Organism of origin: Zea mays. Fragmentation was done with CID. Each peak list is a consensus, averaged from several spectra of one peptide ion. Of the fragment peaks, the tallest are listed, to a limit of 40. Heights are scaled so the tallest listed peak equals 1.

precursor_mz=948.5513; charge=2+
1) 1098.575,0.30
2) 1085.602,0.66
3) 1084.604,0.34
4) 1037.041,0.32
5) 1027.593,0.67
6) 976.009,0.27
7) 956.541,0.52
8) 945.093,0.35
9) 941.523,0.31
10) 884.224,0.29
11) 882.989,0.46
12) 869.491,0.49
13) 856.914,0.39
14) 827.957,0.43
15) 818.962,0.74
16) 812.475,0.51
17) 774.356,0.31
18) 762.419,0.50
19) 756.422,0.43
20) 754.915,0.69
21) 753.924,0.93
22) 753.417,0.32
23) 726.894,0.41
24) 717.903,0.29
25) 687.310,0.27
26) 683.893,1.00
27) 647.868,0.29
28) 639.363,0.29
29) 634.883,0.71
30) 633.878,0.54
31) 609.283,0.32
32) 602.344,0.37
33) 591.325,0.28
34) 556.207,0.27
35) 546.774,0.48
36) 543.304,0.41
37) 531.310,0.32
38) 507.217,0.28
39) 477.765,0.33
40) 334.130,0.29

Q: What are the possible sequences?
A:
1. RPFEILSLAGPIASALQI (99%)

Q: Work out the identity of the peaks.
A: y5 531.310, y6 602.344, y8 812.475, y9 869.491, b6 756.422, b8 956.541, b9 1027.593, b10 1084.604, b11^2 591.325, b12^2 647.868, b14^2 726.894, b15^2 762.419, b16^2 818.962, b17^2 882.989, b12-NH3^2 639.363, b14-H2O^2 717.903, b15-H2O^2 753.417, b15-NH3^2 753.924

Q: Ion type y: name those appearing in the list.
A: y5, y6, y8 and y9.

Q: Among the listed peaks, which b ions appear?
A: b6, b8, b9, b10, b11, b12, b14, b15, b16 and b17.

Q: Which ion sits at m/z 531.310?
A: What appears at m/z 531.310 is y5, namely the last 5 residues (SALQI), charge 1+.